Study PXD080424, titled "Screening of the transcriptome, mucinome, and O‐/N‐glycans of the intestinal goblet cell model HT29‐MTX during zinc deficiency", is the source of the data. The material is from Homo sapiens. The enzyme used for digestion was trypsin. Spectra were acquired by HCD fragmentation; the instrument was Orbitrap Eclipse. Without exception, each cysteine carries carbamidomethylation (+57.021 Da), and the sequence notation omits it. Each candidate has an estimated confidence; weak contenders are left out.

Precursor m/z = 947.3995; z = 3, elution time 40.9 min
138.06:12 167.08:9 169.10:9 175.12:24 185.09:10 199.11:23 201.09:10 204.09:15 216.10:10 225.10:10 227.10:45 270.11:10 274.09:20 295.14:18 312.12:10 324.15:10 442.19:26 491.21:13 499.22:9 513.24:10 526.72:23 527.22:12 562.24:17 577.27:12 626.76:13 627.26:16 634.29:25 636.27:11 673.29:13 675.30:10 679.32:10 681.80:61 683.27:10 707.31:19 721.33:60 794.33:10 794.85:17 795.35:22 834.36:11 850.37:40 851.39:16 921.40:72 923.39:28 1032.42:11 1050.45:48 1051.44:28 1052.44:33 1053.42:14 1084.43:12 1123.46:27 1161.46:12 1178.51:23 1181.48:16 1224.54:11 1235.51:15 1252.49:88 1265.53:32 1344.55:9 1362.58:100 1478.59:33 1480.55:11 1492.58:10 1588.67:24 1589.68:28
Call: APGDTQHSEEAEPEPSQEAESGSWER (confidence 0.99)
Modifications: none | Elemental formula: C116H170N34O50 | Precursor mass error: -1.3 ppm | Share of listed intensity explained: 80% | Protein: Mucin-5AC (MUC5AC, P98088) | Protein's organism: Homo sapiens | Precursor neutral mass: 2839.177 Da | Specificity: one end was not made by the enzyme | Order not fixed by the main ion series: A1-P2, G3-T5, Q6-H7, P13-E14, S23-E25
Peak identities: 167.08 -> internal PS-H2O | 169.10 -> b2 | 175.12 -> y1 | 185.09 -> internal PS | 199.11 -> internal EP-CO | 201.09 -> internal EA | 216.10 -> internal SQ | 227.10 -> internal EP | 270.11 -> internal PGD | 324.15 -> internal PEP | 442.19 -> b5 | 499.22 -> internal PGDTQ | 526.72 -> b10 2+ | 562.24 -> b11 2+ | 577.27 -> y4 | 626.76 -> b12 2+ | 627.26 -> b12 2+ isotope | 634.29 -> y5 | 636.27 -> internal PGDTQH | 673.29 -> y12-NH3 2+ | 679.32 -> a7 | 681.80 -> y12 2+ | 707.31 -> b7 | 721.33 -> y6 | 794.33 -> b8 | 794.85 -> y14 2+ | 795.35 -> y14 2+ isotope | 850.37 -> y7 | 921.40 -> y8 | 923.39 -> b9 | 1050.45 -> y9 | 1051.44 -> b20-H2O 2+ | 1052.44 -> b10 | 1123.46 -> b11 | 1161.46 -> y10-NH3 | 1178.51 -> y10 | 1252.49 -> b12 | 1265.53 -> y11 | 1362.58 -> y12 | 1478.59 -> b14 | 1588.67 -> y14 | 1589.68 -> y14 isotope